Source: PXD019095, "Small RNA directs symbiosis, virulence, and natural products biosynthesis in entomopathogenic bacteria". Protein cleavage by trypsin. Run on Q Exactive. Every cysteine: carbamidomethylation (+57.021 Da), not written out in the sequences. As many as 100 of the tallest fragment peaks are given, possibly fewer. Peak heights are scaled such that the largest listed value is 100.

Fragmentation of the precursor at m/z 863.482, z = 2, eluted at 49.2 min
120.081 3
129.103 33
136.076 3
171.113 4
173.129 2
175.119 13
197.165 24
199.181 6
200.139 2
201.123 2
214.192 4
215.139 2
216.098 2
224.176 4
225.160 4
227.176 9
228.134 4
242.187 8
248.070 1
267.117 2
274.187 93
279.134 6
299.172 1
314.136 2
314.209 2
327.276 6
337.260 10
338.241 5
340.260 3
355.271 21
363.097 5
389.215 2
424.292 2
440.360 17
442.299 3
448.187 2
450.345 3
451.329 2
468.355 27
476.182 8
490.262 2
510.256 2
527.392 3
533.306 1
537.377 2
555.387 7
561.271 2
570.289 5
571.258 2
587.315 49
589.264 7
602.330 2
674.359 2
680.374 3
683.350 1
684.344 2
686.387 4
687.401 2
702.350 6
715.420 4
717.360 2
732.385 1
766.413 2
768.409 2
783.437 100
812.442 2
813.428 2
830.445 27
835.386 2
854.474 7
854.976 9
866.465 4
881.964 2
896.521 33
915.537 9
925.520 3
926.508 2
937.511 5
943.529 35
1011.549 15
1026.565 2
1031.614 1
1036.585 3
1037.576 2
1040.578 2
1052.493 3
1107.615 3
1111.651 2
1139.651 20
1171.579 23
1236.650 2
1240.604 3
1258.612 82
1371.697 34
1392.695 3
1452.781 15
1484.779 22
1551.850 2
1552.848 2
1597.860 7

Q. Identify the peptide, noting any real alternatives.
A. KLLISCDIPVPTDVR
Probability: 0.99
Lower-ranked matches: none

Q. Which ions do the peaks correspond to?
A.
- y1, 175.12
- y2, 274.19
- y3, 389.22
- y4, 490.26
- y5, 587.32
- y6, 686.39
- y7, 783.44
- y8, 896.52
- y9, 1011.55
- y10, 1171.58
- y11, 1258.61
- y12, 1371.70
- y13, 1484.78
- y14, 1597.86
- b2, 242.19
- b3, 355.27
- b4, 468.36
- b5, 555.39
- b6, 715.42
- b7, 830.45
- b8, 943.53
- b9, 1040.58
- b10, 1139.65
- b13, 1452.78
- b14, 1551.85
- y5-NH3, 570.29
- y7-NH3, 766.41
- y11-H2O, 1240.60
- b2-H2O, 224.18
- b2-NH3, 225.16
- b3-H2O, 337.26
- b3-NH3, 338.24
- b4-H2O, 450.35
- b4-NH3, 451.33
- b5-H2O, 537.38
- b7-H2O, 812.44
- b8-H2O, 925.52
- b8-NH3, 926.51
- a2, 214.19
- a3, 327.28
- a4, 440.36
- a5, 527.39
- a8, 915.54
- a10, 1111.65
- p-H2O(2+), 854.47
- p-NH3(2+), 854.98
- internal IS-CO, 173.13
- internal LL-CO, 199.18
- internal IS, 201.12
- internal LL, 227.18
- internal SC, 248.07
- internal PTD, 314.14
- internal LIS, 314.21
- internal LLI, 340.26
- internal SCD, 363.10
- internal ISCD, 476.18
- internal PVPTD, 510.26
- y6 isotope, 687.40
- b14 isotope, 1552.85

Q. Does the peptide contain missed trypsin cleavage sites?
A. It contains 1, located after K1.

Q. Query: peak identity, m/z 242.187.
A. The peak at m/z 242.187 is b2: the first 2 residues (KL), charge 1+.

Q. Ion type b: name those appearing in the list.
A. b2, b3, b4, b5, b6, b7, b8, b9, b10, b13 and b14.